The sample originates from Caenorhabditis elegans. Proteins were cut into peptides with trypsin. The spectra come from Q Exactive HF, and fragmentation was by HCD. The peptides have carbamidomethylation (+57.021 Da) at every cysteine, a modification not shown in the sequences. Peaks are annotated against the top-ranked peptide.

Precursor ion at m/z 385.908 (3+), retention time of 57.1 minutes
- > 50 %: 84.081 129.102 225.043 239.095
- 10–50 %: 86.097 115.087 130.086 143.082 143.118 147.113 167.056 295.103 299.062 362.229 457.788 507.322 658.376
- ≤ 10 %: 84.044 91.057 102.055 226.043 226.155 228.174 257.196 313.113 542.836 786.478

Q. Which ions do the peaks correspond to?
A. 129.102 -> y(1)-18, 84.081 -> immonium K-17, 115.087 -> a(2), 658.376 -> y(6), 143.082 -> b(2), 147.113 -> y(1), 130.086 -> y(1)-17, 507.322 -> y(9)^2+, 457.788 -> y(8)^2+, 86.097 -> immonium L/I, 362.229 -> y(10)^3+, 786.478 -> y(7), 102.055 -> immonium E, 542.836 -> y(10)^2+, 84.044 -> immonium E-18

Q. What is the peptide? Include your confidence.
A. AAVKKPEATLK
Match probability: 0.99